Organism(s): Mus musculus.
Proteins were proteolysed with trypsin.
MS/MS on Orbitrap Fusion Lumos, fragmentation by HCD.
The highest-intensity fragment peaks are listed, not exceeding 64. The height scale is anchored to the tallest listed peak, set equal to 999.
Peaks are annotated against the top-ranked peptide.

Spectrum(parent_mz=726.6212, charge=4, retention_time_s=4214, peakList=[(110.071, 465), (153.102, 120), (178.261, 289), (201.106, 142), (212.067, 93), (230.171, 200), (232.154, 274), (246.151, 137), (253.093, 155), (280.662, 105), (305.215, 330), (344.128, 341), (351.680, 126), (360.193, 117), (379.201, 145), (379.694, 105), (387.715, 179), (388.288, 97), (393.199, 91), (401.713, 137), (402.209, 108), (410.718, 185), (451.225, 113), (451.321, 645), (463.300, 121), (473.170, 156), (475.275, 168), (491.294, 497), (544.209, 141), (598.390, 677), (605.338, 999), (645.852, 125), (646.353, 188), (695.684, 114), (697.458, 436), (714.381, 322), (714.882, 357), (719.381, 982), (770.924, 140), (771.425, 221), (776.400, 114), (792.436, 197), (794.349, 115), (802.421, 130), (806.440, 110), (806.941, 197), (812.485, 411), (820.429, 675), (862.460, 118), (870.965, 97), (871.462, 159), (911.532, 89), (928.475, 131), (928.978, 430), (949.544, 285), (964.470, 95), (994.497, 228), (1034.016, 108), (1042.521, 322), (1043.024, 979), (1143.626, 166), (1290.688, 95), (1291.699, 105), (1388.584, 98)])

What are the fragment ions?
451.321	y1 +K(+304.21)
598.390	y2 +F
697.458	y3 +V
812.485	y4 +D
949.544	y5 +H
475.275	y5++
1143.626	y7 +GH
1290.688	y8 +F
645.852	y8++
714.381	y9++ +H
770.924	y10++ +L
806.440	y11++ +A
870.965	y12++ +E
928.475	y13++ +D
1042.521	y15++ +PM
491.294	b1 +(+304.21)-W
605.338	b2 +N
719.381	b3 +N
820.429	b4 +T
1034.016	y15-NH3++
802.421	b4-H2O
463.300	a1
792.436	a4
253.093	int HD
344.128	int PMD
473.170	int PMDE
544.209	int PMDEA
110.071	immonium H
305.215	intact tag
646.353	y8++ M+1
714.882	y9++ M+1
771.425	y10++ M+1
806.941	y11++ M+1
871.462	y12++ M+1
1291.699	y8 M+1

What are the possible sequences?
(+304.21)-WNNTPMDEALHFGHHDVFK(+304.21) (0.99)

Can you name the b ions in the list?
b1, b2, b3 and b4.

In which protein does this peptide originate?
Glutaminase kidney isoform, mitochondrial (Gls, D3Z7P3), residues 624 to 642.